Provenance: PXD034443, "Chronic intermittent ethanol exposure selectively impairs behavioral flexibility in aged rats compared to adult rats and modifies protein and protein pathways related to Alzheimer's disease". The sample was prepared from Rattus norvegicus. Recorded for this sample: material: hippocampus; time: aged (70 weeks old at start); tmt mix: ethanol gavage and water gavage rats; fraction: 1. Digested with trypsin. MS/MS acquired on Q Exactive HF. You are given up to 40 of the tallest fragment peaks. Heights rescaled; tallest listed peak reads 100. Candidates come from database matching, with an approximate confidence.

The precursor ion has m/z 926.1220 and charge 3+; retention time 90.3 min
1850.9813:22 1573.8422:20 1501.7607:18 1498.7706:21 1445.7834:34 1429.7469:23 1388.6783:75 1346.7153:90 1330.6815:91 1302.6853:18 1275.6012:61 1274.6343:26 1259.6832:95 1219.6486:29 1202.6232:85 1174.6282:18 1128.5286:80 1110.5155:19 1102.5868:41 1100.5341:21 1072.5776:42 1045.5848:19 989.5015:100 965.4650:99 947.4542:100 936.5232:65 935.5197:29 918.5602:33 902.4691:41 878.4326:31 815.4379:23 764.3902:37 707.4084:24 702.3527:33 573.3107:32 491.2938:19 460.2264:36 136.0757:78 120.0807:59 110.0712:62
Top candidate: [TMTpro]-WSGENSYFINGDISSLELGGGGGR, 99%
Modifications: a TMTpro tag on the N-terminus
Molecular formula: C115[13C]7H183N31[15N]2O41
Share of listed intensity explained: 56%
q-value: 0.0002
Observed mass: 2775.344 Da
Assignments: 460.2264 -> y6; 573.3107 -> y7; 702.3527 -> y8; 815.4379 -> y9; 902.4691 -> y10; 989.5015 -> y11; 1102.5868 -> y12; 1274.6343 -> y14; 1501.7607 -> y16; 491.2938 -> b1; 764.3902 -> b4; 878.4326 -> b5; 965.4650 -> b6; 1128.5286 -> b7; 1275.6012 -> b8; 1388.6783 -> b9; 947.4542 -> b6-H2O; 1110.5155 -> b7-H2O; 1100.5341 -> a7; 120.0807 -> immonium F; 136.0757 -> immonium Y